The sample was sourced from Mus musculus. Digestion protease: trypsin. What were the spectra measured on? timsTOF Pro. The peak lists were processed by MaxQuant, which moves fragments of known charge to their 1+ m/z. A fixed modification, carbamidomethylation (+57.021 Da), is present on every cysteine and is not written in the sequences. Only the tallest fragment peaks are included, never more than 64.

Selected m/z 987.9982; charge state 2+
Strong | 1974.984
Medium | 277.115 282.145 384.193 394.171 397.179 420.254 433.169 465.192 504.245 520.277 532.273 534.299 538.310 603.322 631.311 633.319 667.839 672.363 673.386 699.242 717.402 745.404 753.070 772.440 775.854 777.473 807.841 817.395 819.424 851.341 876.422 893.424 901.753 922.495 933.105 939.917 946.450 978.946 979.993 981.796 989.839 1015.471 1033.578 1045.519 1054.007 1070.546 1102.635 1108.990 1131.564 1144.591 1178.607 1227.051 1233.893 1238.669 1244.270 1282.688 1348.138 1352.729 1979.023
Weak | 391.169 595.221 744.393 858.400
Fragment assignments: 946.450 y8; 1045.519 y9 +V; 631.311 b5; 744.393 b6 +L; 1974.984 precursor
Possible identities:
  IPYEQLWVTAYEFSTK | 90%
PTMs: none
Chemical formula: C95H135N19O27
Theoretical neutral mass: 1973.9775 Da
Matched intensity: 24%
Order taken from the database: I1-Q5, T9-K16